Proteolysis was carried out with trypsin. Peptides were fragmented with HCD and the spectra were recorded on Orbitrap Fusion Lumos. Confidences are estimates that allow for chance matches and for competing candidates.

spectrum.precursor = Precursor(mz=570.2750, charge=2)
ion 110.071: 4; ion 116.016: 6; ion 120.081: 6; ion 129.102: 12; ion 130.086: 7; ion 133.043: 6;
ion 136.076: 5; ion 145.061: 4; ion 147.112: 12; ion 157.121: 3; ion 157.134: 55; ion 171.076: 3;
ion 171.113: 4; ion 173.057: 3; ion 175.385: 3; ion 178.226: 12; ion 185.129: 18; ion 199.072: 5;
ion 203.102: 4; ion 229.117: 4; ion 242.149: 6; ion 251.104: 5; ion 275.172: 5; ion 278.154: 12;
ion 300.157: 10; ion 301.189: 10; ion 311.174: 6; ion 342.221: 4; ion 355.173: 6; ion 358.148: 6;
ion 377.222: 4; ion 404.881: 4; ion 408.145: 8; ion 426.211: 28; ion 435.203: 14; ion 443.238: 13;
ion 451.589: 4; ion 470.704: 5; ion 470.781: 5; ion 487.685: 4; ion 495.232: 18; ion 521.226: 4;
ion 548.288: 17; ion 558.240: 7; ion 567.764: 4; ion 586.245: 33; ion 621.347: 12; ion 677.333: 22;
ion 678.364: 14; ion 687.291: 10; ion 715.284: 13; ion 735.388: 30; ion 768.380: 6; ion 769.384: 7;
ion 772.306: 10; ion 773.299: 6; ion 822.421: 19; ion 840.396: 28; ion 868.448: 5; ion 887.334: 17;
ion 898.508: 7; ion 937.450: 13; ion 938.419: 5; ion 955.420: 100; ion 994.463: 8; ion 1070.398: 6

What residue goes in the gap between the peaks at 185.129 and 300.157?
The two peaks differ by 115.028; this matches aspartate (D), residue mass 115.027.

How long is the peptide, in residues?
Length: 9 residues.

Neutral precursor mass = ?
From (m/z − 1.00728) × 2 we get 1138.535 Da.

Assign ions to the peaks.
147.112: y1, 275.172: y2, 435.203: y3, 548.288: y4, 677.333: y5, 840.396: y6, 955.420: y7, 185.129: b2, 300.157: b3, 129.102: y1-H2O, 130.086: y1-NH3, 157.134: a2, 408.145: int DYE, 521.226: int LDYE, 133.043: C(cam) immonium, 136.076: Y immonium

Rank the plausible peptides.
ALDYELC(cam)QK (confident)

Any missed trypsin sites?
Zero.

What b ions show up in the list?
b2 and b3.

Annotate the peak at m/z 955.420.
The ion y7 accounts for m/z 955.420: the last 7 residues (DYELCQK), charge 1+.

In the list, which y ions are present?
y1, y2, y3, y4, y5, y6 and y7.